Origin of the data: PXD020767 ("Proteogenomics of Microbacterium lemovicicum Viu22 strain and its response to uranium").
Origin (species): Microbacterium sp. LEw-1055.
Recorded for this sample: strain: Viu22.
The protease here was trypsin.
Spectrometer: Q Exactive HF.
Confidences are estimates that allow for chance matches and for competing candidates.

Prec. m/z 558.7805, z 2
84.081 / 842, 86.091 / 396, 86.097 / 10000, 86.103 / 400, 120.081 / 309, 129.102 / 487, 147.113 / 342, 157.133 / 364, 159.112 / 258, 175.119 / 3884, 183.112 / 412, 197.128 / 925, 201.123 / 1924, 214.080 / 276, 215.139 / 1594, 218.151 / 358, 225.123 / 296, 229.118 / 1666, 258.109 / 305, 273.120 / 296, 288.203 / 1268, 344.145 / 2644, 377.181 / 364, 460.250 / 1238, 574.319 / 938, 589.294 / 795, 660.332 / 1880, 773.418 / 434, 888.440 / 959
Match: LDDLAEGLDR (99%)
PTMs: none; Formula: C46H77N13O19; Theoretical neutral mass: 1115.5459 Da
Fragment assignments: y1 = 175.119, y4 = 460.250, y5 = 589.294, y6 = 660.332, y7 = 773.418, y8 = 888.440, b2 = 229.118, b3 = 344.145, y2-17 = 273.120, a2 = 201.123, int(AEG) = 258.109, immonium L/I = 86.097